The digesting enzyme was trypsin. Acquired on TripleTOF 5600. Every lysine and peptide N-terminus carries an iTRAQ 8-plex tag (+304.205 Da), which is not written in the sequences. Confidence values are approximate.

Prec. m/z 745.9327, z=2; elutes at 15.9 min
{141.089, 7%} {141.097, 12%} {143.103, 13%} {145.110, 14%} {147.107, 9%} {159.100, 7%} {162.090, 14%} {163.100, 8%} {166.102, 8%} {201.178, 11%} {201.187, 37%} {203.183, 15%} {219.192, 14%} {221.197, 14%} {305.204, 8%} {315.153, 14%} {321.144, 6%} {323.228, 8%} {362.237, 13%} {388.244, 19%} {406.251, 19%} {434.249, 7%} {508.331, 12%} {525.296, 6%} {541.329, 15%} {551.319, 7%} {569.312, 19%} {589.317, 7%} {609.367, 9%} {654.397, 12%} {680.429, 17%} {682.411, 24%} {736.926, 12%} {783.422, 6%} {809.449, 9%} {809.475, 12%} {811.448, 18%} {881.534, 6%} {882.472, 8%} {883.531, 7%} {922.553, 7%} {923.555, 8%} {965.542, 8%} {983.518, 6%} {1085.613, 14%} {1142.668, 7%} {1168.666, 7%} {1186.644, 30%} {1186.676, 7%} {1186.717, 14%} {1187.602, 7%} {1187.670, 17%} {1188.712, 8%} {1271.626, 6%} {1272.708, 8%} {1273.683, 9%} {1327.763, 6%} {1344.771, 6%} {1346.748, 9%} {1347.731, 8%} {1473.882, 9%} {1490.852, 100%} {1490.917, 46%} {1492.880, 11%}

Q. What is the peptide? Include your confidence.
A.
#1 TYIEATGK (prob. 99%)

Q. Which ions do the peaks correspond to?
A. 1490.852: precursor; 682.411: b3; 406.251: b1; 569.312: b2; 811.448: b4; 680.429: y4; 541.329: a2; 1085.613: y7; 809.475: y5; 508.331: y2; 654.397: a3; 736.926: precursor-H2O 2+; 609.367: y3; 882.472: b5; 923.555: y6 isotope; 965.542: b6-H2O; 551.319: b2-H2O; 922.553: y6; 983.518: b6